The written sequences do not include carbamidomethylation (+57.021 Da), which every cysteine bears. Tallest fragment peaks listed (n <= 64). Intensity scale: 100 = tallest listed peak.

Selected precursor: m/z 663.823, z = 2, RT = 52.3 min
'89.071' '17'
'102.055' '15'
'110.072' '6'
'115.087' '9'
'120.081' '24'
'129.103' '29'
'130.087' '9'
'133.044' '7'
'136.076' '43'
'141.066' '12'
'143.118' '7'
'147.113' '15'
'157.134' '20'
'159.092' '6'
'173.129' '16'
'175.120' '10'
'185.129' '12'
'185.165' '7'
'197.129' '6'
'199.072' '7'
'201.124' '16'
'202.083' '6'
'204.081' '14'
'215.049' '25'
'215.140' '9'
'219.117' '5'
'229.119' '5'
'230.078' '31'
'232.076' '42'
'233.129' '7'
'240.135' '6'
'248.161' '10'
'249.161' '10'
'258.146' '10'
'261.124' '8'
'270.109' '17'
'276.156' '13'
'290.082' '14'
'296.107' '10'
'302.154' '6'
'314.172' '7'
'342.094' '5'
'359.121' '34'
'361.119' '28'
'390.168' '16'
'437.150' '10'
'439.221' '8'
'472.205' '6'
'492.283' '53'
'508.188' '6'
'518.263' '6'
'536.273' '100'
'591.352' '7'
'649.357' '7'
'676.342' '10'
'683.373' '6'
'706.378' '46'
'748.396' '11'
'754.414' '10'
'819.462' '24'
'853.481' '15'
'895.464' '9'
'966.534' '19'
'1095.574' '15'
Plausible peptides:
1. ACEFLGLPYEK | almost certain
Mods: only the fixed ones
Intensity explained: 53%
Cleavages seen: 9 of 10
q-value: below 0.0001
Interpreted peaks:
536.273: y4
706.378: y6
136.076: imm Y
232.076: b2
129.103: y1-H2O
361.119: b3
120.081: imm F
819.462: y7
966.534: y8
390.168: int(PYE)
1095.574: y9
102.055: imm E
147.113: y1
290.082: int(CE)
204.081: a2
276.156: y2
437.150: int(CEF)
258.146: y2-H2O
130.087: y1-NH3
261.124: int(PY)
439.221: y3
649.357: y5
133.044: imm C(cam)
233.129: int(PY-CO)
518.263: y4-H2O
508.188: b4
Probably mixed in: NDEIVYVPFTK/2 at m/z 662.84, with b2 230.078, y2 248.161, b3 359.121, b4 472.205, y4 492.283, y5 591.352, y6 754.414, y7 853.481

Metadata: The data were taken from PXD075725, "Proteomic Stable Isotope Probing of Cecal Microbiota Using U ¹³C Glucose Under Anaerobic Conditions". Sample details: organism: mouse cecal microbiota; treatment: 100% U-13C glucose labelling; medium: deoxygenated M9 medium with 0.3 g/L sodium thioglycolate; setting: anaerobic incubation. Digestion: trypsin. Mass spectrometer Orbitrap Fusion Lumos, fragmentation HCD.